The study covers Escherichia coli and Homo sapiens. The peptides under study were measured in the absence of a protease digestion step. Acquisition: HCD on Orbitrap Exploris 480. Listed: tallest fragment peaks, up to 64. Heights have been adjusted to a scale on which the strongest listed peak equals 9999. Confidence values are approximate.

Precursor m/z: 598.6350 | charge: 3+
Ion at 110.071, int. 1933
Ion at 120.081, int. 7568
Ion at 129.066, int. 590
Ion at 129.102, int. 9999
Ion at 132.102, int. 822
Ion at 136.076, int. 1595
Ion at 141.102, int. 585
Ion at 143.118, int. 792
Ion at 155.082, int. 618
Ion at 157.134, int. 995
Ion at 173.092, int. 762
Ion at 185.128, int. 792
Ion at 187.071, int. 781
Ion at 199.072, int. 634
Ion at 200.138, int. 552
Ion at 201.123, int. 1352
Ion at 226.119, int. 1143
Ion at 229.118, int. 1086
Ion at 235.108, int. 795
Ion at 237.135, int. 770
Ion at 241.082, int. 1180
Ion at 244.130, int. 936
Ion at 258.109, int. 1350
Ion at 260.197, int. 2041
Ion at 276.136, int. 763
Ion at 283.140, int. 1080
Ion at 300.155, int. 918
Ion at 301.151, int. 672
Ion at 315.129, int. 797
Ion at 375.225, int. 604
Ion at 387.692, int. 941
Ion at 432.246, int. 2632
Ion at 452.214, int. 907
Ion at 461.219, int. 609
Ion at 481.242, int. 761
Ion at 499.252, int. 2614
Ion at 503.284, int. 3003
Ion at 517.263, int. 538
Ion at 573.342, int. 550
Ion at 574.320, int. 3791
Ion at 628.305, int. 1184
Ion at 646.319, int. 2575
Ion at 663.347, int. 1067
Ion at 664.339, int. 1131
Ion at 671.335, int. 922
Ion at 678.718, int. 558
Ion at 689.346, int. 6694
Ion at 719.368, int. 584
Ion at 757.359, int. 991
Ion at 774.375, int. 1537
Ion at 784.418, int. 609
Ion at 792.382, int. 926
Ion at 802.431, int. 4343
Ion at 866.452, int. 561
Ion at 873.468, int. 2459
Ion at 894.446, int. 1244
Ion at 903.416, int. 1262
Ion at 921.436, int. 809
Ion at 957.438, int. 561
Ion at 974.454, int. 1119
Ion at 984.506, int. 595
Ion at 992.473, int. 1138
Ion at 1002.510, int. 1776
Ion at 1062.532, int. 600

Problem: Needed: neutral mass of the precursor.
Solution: Neutral mass: 1792.883 Da; formula: (m/z − 1.00728) × 3.

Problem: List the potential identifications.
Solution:
1. ESKTAFQEALDAAGDKL (confidence 99%)

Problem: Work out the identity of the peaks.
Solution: [(120.081, "immonium F"), (129.066, "int. AG"), (132.102, "y1"), (157.134, "int. AL-CO"), (173.092, "b3 2+"), (185.128, "int. AL"), (187.071, "int. DA"), (199.072, "b2-H2O"), (201.123, "int. LD-CO"), (229.118, "int. LD"), (244.130, "int. DK"), (258.109, "int. QE"), (260.197, "y2"), (276.136, "int. FQ"), (300.155, "int. ALD"), (301.151, "int. GDK"), (315.129, "int. DAAG"), (375.225, "y3"), (387.692, "b7-H2O 2+"), (432.246, "y4"), (452.214, "b8-H2O 2+"), (461.219, "b8 2+"), (499.252, "b5-H2O"), (503.284, "y5"), (517.263, "b5"), (574.320, "y6"), (671.335, "y7-H2O"), (689.346, "y7"), (774.375, "b7-H2O"), (784.418, "y8-H2O"), (792.382, "b7"), (802.431, "y8"), (873.468, "y9"), (903.416, "b8-H2O"), (921.436, "b8"), (974.454, "b9-H2O"), (984.506, "y10-H2O"), (992.473, "b9"), (1002.510, "y10")]